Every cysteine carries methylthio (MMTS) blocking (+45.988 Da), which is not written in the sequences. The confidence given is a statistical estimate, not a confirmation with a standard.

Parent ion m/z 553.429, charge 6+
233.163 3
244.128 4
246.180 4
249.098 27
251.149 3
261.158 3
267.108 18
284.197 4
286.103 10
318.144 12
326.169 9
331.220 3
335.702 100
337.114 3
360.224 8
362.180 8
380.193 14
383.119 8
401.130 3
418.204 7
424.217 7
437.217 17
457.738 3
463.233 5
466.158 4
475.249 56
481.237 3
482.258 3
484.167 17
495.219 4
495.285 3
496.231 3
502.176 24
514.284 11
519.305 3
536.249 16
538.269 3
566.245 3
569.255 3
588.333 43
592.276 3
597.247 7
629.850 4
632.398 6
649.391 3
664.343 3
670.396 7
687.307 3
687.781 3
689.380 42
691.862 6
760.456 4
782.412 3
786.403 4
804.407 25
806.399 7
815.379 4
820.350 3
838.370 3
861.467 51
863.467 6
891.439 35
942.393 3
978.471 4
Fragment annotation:
- y2, 331.220
- y5, 670.396
- y5 2+, 335.702
- y7 2+, 457.738
- y8 2+, 514.284
- y11 2+, 691.862
- y13 2+, 806.399
- b2, 267.108
- b3, 380.193
- b4, 481.237
- b8, 838.370
- b2-H2O, 249.098
- b3-H2O, 362.180
- b4-H2O, 463.233
- b5-H2O, 592.276
- b8-H2O, 820.350
- int DPL, 326.169
- int HIED, 495.219
Ranked matches:
#1 EHLTEGGNM[Oxidation]AFHNHLNDFAHIEDPLERR - strong
Calculated mass: 3314.5276 Da
Share of listed intensity explained: 32%
Bond coverage: 10 of 27
Organism: Saccharomyces cerevisiae
Precursor neutral mass: 3314.530 Da
Stretches of unproven order: E1-H2, E5-N8, M9-L15, N16-D17, F18-H20, E22-D23, P24-E26

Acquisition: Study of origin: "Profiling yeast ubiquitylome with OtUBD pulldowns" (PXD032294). Origin (species): Saccharomyces cerevisiae. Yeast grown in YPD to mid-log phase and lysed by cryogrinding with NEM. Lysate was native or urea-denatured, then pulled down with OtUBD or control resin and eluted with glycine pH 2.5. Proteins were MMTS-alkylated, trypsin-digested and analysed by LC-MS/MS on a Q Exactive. Sample conditions: material: whole cell lysate, affinity pulldown eluate; medium: YPD; time: mid-exponential phase. Protease: trypsin. Recorded on Q Exactive.